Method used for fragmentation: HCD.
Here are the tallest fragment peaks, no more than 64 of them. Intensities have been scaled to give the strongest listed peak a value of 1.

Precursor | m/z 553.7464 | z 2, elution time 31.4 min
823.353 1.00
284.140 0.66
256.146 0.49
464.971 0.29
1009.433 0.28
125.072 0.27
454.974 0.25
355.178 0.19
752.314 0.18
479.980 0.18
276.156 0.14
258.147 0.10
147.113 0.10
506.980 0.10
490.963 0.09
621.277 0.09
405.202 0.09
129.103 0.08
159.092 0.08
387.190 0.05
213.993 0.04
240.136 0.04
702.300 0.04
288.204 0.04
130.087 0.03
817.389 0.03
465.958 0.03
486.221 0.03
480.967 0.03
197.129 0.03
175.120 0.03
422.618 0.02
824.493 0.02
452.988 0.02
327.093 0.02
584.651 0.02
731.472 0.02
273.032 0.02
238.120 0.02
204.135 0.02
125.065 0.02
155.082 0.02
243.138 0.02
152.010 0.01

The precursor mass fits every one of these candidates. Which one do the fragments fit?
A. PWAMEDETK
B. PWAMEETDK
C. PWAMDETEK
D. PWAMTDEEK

The answer is D, PWAMTDEEK.

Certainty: very high
Explained peaks: y1-H2O = 129.103; y1-NH3 = 130.087; y1 = 147.113; Imm-W = 159.092; a2 = 256.146; y2-H2O = 258.147; y2 = 276.156; b2 = 284.140; b3 = 355.178; y3-H2O = 387.190; y3 = 405.202; b4 = 486.221; y5 = 621.277; b6 = 702.300; y6 = 752.314; y7 = 823.353; y8 = 1009.433